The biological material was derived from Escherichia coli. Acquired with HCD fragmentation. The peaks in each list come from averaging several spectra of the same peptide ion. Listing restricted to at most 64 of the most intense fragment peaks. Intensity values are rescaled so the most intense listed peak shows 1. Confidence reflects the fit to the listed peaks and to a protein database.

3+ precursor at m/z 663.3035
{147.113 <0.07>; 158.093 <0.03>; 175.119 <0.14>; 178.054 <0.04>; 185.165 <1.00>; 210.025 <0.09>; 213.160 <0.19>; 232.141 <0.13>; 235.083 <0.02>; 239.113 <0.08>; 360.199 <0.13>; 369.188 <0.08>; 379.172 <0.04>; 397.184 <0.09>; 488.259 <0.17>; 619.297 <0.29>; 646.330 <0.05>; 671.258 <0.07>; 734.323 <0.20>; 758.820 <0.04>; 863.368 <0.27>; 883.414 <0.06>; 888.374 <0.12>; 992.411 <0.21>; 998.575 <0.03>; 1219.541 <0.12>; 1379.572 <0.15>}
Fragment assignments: y1-NH3 (158.09); y1 (175.12); a2 (185.17); b2 (213.16); y2 (232.14); internal-TH (239.11); y3 (360.20); internal-SATH (397.18); y4 (488.26); y5 (619.30); y6 (734.32); y12 2+ (758.82); y7 (863.37); b8 (883.41); y15 2+ (888.37); y8 (992.41); y10 (1219.54); y11 (1379.57)
Possible sequences:
  VISATHC(+57.02)NLEEDMQQGR (99%)
Modifications: carbamidomethylation on C7; Share of listed intensity explained: 87%; Protein match: Propionate catabolism operon regulatory protein (prpR, P77743); Residues: 363-379; Species: Escherichia coli; Residues whose order the peaks leave open: V1-I2, S3-T5